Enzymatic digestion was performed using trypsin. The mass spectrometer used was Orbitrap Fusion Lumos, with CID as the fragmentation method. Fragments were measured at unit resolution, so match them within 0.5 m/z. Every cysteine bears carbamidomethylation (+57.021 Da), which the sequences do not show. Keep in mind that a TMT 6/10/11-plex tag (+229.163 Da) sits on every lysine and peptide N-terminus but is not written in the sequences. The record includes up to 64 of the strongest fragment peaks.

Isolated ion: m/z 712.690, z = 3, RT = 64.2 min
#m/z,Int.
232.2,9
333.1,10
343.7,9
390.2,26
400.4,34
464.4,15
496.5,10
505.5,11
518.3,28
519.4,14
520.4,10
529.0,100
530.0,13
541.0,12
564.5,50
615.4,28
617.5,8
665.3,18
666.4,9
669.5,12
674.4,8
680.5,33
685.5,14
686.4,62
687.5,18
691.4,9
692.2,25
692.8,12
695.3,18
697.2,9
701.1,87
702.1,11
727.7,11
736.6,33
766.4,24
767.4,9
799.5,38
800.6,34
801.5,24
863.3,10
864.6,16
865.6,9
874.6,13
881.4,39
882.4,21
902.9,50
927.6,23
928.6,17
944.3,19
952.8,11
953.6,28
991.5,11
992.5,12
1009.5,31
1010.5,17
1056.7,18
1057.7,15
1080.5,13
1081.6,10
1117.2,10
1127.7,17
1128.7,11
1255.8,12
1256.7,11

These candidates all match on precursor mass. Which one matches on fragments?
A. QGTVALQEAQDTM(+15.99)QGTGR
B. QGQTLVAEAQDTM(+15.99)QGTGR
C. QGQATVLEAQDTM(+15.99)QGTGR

Candidate A, QGTVALQEAQDTM(+15.99)QGTGR. Looking at matched b and y ions, we get 19 for A, 15 for B and 15 for C.

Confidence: 0.99
Assigned peaks: 529.0 [b8^2], 686.4 [b5], 902.9 [b15^2], 564.5 [b9^2], 881.4 [y8], 799.5 [b6], 400.4 [b6^2], 736.6 [b12^2], 1009.5 [y9], 518.3 [y5], 615.4 [b4], 390.2 [y4], 766.4 [y7], 927.6 [b7], 882.4 [y8 isotope], 665.3 [y6], 1056.7 [b8], 687.5 [b5 isotope], 928.6 [b7 isotope], 1010.5 [y9 isotope], 1127.7 [b9], 1057.7 [b8 isotope], 1080.5 [y10], 541.0 [y10^2], 992.5 [y9-NH3], 669.5 [y12^2], 1255.8 [b10], 991.5 [y9-H2O], 505.5 [y9^2], 1256.7 [b10 isotope], 1128.7 [b9 isotope], 1081.6 [y10 isotope], 333.1 [y3 or y6^2], 232.2 [y2], 767.4 [y7 isotope], 666.4 [y6 isotope]